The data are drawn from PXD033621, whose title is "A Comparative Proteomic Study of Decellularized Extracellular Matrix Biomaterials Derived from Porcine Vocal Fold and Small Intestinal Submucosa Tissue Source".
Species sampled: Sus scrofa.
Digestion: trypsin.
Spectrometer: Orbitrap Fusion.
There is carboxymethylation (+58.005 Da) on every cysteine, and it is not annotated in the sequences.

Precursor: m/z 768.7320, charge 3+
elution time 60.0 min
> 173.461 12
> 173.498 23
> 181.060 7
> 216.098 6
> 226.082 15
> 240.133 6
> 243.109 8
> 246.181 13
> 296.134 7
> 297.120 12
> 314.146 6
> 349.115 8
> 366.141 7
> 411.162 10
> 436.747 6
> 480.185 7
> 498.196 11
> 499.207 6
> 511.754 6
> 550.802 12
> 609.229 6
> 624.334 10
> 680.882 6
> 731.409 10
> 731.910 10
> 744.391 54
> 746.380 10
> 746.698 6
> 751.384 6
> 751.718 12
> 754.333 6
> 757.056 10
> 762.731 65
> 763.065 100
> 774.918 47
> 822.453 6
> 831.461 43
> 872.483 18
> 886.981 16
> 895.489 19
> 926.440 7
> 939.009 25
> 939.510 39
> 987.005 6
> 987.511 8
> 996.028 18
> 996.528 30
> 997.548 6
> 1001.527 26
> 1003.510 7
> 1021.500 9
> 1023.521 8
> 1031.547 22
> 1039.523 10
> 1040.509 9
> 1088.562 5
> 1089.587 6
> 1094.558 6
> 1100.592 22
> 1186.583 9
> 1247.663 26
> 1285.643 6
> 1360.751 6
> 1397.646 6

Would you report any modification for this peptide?
No, none to report.

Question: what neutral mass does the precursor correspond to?
From (m/z − 1.00728) × 3 we get 2303.174 Da.

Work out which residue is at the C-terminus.
That is lysine (K).

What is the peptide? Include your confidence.
QNANSQLSTLFVEKPQSGEVK [0.99]

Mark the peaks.
246.181 = y2, 744.391 = y7, 872.483 = y8, 436.747 = y8++, 1001.527 = y9, 1100.592 = y10, 550.802 = y10++, 1247.663 = y11, 624.334 = y11++, 1360.751 = y12, 680.882 = y12++, 731.409 = y13++, 774.918 = y14++, 831.461 = y15++, 895.489 = y16++, 939.009 = y17++, 996.028 = y18++, 1031.547 = y19++, 1088.562 = y20++, 243.109 = b2, 314.146 = b3, 822.453 = y15-H2O++, 886.981 = y16-NH3++, 987.511 = y18-NH3++, 226.082 = b2-NH3, 296.134 = b3-H2O, 297.120 = b3-NH3, 411.162 = b4-NH3, 498.196 = b5-NH3, 926.440 = b9-H2O, 1039.523 = b10-H2O, 1040.509 = b10-NH3, 1186.583 = b11-H2O, 1285.643 = b12-H2O, 1021.500 = b19-NH3++, 762.731 = prec-H2O+++, 763.065 = prec-NH3+++, 216.098 = int. SQ, 731.910 = y13++ isotope, 939.510 = y17++ isotope, 996.528 = y18++ isotope

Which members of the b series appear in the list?
b2 and b3.

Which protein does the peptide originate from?
Myosin-binding protein C, slow-type (MYBPC1, A0A4X1T308), residues 125 to 145; number of other genes with the same peptide: 10.

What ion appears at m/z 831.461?
The ion at m/z 831.461 is y15++, corresponding to the last 15 residues (LSTLFVEKPQSGEVK), charge 2+.